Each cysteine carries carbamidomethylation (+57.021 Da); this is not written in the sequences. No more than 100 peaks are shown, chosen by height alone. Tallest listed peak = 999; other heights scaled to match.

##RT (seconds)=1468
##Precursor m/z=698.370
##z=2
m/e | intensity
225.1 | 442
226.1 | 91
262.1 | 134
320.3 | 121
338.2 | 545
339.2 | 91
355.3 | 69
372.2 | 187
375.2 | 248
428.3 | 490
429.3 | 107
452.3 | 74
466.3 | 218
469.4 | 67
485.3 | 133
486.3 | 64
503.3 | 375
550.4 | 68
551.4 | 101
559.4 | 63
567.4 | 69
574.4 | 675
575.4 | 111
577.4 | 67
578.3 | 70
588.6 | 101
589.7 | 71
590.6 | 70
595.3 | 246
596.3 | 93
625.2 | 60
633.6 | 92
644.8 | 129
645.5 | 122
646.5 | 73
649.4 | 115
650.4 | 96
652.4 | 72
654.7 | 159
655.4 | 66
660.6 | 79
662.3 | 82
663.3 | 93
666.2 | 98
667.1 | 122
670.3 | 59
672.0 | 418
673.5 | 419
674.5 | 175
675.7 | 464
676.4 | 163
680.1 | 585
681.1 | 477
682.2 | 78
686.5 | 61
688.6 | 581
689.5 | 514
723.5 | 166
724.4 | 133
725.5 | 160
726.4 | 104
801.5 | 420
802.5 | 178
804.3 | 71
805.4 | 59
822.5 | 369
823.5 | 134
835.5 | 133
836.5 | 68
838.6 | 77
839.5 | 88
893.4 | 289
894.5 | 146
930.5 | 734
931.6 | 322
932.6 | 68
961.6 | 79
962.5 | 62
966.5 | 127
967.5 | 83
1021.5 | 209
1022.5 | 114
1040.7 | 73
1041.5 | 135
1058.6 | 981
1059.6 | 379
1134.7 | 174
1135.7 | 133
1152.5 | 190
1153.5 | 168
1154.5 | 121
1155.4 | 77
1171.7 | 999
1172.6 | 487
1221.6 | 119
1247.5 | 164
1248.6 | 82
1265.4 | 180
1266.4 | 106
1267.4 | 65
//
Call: SHLQEQVAQLSR, 99%
Modifications: none
Calculated mass: 1394.7266 Da
Share of listed intensity explained: 55%
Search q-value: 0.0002
Protein: Ciliary rootlet coiled-coil, rootletin (Crocc, A0A8I5ZN13)
Species: Rattus norvegicus
Order taken from the database: S1-H2
Peak assignments: 262.1 = y2 +SR | 375.2 = y3 +L | 503.3 = y4 +Q | 574.4 = y5 +A | 673.5 = y6 +V | 801.5 = y7 +Q | 930.5 = y8 +E | 1058.6 = y9 +Q | 1171.7 = y10 +L | 225.1 = b2 +SH | 338.2 = b3 +L | 466.3 = b4 +Q | 595.3 = b5 +E | 723.5 = b6 +Q | 822.5 = b7 +V | 893.4 = b8 +A | 1021.5 = b9 +Q | 1134.7 = b10 +L | 1221.6 = b11 +S | 485.3 = y4-H2O | 655.4 = y6-H2O | 1040.7 = y9-H2O | 1041.5 = y9-NH3 | 320.3 = b3-H2O | 578.3 = b5-NH3 | 804.3 = b7-H2O | 567.4 = a5 | 575.4 = y5 isotope | 596.3 = b5 isotope | 674.5 = y6 isotope | 802.5 = y7 isotope | 823.5 = b7 isotope | 894.5 = b8 isotope | 931.6 = y8 isotope | 1022.5 = b9 isotope | 1059.6 = y9 isotope | 1135.7 = b10 isotope | 1172.6 = y10 isotope

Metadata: Material from Rattus norvegicus was analysed. Retina proteins trypsin-digested, C18 cleanup; nanoLC (bioZen Peptide XB-C18, 15 cm, 100 min gradient) on LTQ Orbitrap Velos Pro, data-dependent acquisition, Orbitrap MS1 at 60,000, ion-trap CID MS/MS; label-free spectral counting. Experimental condition: strain: Brown Norway; material: retina. Digest: trypsin. The data come from LTQ Orbitrap Velos. Fragments were measured at unit resolution, so match them within 0.5 m/z.